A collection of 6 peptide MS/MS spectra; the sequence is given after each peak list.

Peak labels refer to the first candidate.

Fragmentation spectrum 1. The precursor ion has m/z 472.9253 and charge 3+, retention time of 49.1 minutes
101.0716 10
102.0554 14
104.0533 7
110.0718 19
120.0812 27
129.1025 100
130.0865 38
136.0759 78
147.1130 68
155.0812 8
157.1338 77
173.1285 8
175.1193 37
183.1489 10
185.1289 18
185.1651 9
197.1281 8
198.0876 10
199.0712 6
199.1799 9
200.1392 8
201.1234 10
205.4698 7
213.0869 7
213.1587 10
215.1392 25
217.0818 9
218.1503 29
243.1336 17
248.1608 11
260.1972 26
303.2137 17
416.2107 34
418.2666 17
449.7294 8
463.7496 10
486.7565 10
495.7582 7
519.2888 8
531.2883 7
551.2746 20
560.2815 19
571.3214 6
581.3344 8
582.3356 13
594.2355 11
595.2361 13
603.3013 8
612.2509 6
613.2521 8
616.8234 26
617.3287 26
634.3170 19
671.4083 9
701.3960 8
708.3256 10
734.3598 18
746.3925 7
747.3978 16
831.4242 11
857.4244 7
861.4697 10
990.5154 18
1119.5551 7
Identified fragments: 147.1130 = y1 +K; 248.1608 = y2 +T; 861.4697 = y8; 990.5154 = y9 +E; 495.7582 = y9^2; 1119.5551 = y10 +E; 560.2815 = y10^2; 616.8234 = y11^2 +I; 185.1289 = b2 +AI; 129.1025 = y1-18; 130.0865 = y1-17; 671.4083 = y6-18; 486.7565 = y9-18^2; 551.2746 = y10-18^2; 157.1338 = a2; 102.0554 = imm E; 617.3287 = y11^2 M+1
Hits: {"AIIEEGDKEIATK": "99%"}
Molecular formula: C61H105N15O23 | Share of listed intensity explained: 42% | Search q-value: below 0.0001 | Observed mass: 1415.754 Da

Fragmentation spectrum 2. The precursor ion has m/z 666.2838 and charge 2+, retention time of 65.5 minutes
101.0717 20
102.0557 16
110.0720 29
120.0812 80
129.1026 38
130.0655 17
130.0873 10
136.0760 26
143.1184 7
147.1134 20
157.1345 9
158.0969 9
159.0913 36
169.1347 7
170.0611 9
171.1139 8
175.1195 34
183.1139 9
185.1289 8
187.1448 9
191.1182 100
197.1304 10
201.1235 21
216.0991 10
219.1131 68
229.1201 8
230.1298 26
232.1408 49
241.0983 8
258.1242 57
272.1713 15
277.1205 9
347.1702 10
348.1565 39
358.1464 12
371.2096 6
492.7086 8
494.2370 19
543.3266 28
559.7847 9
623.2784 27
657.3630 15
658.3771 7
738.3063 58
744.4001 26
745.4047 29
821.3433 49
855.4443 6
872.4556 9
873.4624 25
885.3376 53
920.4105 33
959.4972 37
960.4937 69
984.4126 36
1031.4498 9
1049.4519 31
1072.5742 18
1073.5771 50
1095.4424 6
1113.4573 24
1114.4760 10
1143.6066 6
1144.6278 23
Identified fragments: 175.1195 = y1 +R; 232.1408 = y2 +G; 347.1702 = y3 +D; 494.2370 = y4 +F; 623.2784 = y5 +E; 738.3063 = y6 +D; 885.3376 = y7 +M[+15.9949]; 984.4126 = y8 +V; 492.7086 = y8^2; 1113.4573 = y9 +E; 219.1131 = b2 +AF; 348.1565 = b3 +E; 821.3433 = y7-64; 920.4105 = y8-64; 1049.4519 = y9-64; 1095.4424 = y9-18; 191.1182 = a2; 102.0557 = imm E; 120.0812 = imm F
Hits: {"AFEVM[+15.9949]DEFDGR": "99%"}
Molecular formula: C57H82N14O21S | Share of listed intensity explained: 47% | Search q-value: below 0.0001 | Observed mass: 1330.553 Da

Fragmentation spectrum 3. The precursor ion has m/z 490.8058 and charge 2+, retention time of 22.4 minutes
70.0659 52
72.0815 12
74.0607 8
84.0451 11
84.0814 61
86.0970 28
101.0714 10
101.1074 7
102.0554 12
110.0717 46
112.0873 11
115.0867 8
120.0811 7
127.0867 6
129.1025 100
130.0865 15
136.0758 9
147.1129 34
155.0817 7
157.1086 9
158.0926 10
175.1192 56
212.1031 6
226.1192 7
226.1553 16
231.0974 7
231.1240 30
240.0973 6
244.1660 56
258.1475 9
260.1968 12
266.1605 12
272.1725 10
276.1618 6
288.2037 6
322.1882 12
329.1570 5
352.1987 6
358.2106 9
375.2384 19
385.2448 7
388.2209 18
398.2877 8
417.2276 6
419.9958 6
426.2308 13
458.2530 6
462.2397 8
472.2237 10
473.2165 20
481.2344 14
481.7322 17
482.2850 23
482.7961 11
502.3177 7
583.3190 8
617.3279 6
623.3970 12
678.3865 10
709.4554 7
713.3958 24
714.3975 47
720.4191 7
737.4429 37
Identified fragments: 147.1129 = y1 +K; 244.1660 = y2 +P; 358.2106 = y3 +N; 583.3190 = y5 +PQ; 398.2877 = b3 +RKL; 623.3970 = b5 +PQ; 737.4429 = b6 +N; 129.1025 = y1-18; 130.0865 = y1-17; 226.1553 = y2-18; 720.4191 = b6-17; 70.0659 = imm P; 84.0451 = imm Q-17; 84.0814 = imm K-17; 86.0970 = imm L/I; 101.0714 = imm Q; 101.1074 = imm K; 112.0873 = imm R-17
Hits: {"RKLPQNPK": "95%"}
Molecular formula: C43H77N15O11 | Share of listed intensity explained: 44% | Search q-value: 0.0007 | Observed mass: 979.597 Da

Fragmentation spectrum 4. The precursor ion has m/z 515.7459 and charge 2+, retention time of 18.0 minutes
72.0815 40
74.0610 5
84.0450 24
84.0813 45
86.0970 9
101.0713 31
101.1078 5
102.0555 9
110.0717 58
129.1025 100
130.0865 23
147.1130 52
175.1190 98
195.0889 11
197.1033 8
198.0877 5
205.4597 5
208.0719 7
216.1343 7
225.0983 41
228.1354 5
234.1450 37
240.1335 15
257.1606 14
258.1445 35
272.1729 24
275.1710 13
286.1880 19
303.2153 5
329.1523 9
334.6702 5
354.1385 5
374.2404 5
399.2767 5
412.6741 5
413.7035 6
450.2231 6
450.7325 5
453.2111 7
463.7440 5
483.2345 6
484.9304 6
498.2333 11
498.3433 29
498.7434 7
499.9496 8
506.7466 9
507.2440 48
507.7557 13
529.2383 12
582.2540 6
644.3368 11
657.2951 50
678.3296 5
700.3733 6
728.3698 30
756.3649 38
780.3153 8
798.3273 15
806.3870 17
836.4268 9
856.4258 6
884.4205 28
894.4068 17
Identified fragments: 147.1130 = y1 +K; 806.3870 = y7; 225.0983 = b2 +SH; 129.1025 = y1-18; 130.0865 = y1-17; 258.1445 = y2-18; 197.1033 = a2; 506.7466 = prec-18^2; 72.0815 = imm V; 74.0610 = imm T; 84.0450 = imm E-18; 84.0813 = imm K-17; 101.1078 = imm K; 102.0555 = imm E; 110.0717 = imm H
Hits: {"SHSVNTEEK": "90%"}
Molecular formula: C41H67N13O18 | Share of listed intensity explained: 39% | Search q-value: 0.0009 | Observed mass: 1029.477 Da

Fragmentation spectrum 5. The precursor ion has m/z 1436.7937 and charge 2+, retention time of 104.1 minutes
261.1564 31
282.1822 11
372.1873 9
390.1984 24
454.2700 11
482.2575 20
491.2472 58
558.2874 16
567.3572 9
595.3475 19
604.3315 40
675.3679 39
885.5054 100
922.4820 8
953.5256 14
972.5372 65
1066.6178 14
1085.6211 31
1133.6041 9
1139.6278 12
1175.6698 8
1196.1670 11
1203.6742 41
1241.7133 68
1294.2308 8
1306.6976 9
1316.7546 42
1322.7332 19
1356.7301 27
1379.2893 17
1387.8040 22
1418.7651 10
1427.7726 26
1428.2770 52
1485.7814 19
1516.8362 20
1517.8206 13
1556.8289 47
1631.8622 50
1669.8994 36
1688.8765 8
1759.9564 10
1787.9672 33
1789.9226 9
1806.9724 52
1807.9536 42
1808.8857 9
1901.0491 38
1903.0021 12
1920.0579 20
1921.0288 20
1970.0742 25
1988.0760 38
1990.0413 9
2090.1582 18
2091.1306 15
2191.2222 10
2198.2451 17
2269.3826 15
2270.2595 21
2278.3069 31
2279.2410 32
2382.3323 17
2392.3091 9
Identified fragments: 261.1564 = y3 +GGK; 390.1984 = y4 +E; 491.2472 = y5 +T; 604.3315 = y6 +L; 675.3679 = y7 +A; 885.5054 = y9 +PL; 972.5372 = y10 +S; 1085.6211 = y11 +L; 1241.7133 = y13 +GV; 1356.7301 = y14 +D; 1485.7814 = y15 +E; 1556.8289 = y16 +A; 1669.8994 = y17 +L; 1806.9724 = y18 +H; 1920.0579 = y19 +L; 2090.1582 = y21 +GL; 2191.2222 = y22 +T; 1139.6278 = y23^2 +S; 1196.1670 = y24^2 +I; 1294.2308 = y26^2 +PV; 1322.7332 = y27^2 +G; 1379.2893 = y28^2 +L; 482.2575 = b5; 595.3475 = b6 +I; 953.5256 = b10; 1066.6178 = b11 +L; 1203.6742 = b12 +H; 1316.7546 = b13 +L; 1387.8040 = b14 +A; 1516.8362 = b15 +E; 1631.8622 = b16 +D; 1688.8765 = b17 +G; 1787.9672 = b18 +V; 1901.0491 = b19 +L; 1988.0760 = b20 +S; 2198.2451 = b22 +PL; 2382.3323 = b24 +AL; 1306.6976 = b26^2 +TE; 372.1873 = y4-18; 1789.9226 = y18-17; 1903.0021 = y19-17; 1970.0742 = b20-18; 454.2700 = a5; 1759.9564 = a18; 1427.7726 = prec-18^2; 1428.2770 = prec-17^2; 282.1822 = int. PLA
Hits: {"DLGPVISTGLLHLAEDGVLSPLALTEGGK": "99%"}
Molecular formula: C128H214N32O42 | Share of listed intensity explained: 83% | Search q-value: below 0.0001 | Observed mass: 2871.573 Da

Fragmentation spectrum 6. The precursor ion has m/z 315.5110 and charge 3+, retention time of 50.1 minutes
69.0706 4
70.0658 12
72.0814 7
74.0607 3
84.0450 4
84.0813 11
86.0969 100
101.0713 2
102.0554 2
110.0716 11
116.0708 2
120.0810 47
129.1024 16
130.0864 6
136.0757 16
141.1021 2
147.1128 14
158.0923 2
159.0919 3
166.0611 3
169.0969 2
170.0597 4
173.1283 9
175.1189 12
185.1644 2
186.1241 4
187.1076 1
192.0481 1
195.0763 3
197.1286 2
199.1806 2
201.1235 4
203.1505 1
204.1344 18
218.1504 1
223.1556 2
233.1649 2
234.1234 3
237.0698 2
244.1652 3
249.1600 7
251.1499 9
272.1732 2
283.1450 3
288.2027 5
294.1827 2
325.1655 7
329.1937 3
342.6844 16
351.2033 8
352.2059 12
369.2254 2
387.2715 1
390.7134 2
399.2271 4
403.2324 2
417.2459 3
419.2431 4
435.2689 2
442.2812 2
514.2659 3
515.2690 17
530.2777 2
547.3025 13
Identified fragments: 175.1189 = y1 +R; 288.2027 = y2 +I; 419.2431 = y3 +M; 547.3025 = y4 +Q; 342.6844 = y5^2 +H; 399.2271 = y6^2 +L; 158.0923 = y1-17; 530.2777 = y4-17; 390.7134 = y6-17^2; 233.1649 = a2; 223.1556 = int. LH-28; 251.1499 = int. LH; 84.0450 = imm Q-17; 86.0969 = imm L/I; 101.0713 = imm Q; 110.0716 = imm H; 120.0810 = imm F
Hits: {"FLHQMIR": "99%"}
Molecular formula: C43H69N13O9S | Share of listed intensity explained: 50% | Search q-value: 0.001 | Observed mass: 943.511 Da

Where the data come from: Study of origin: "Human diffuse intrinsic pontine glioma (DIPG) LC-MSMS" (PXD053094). Sample source (organism): Homo sapiens. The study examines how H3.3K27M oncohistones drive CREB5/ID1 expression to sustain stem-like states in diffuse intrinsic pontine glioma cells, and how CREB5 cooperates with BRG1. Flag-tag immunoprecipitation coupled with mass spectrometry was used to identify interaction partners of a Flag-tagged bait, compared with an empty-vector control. The sample: material: anti-Flag immunoprecipitate from whole-cell lysate; extract: Flag affinity pull-down, SDS-PAGE gel bands. Protease used: trypsin. Fragmentation: HCD; instrument: Q Exactive HF.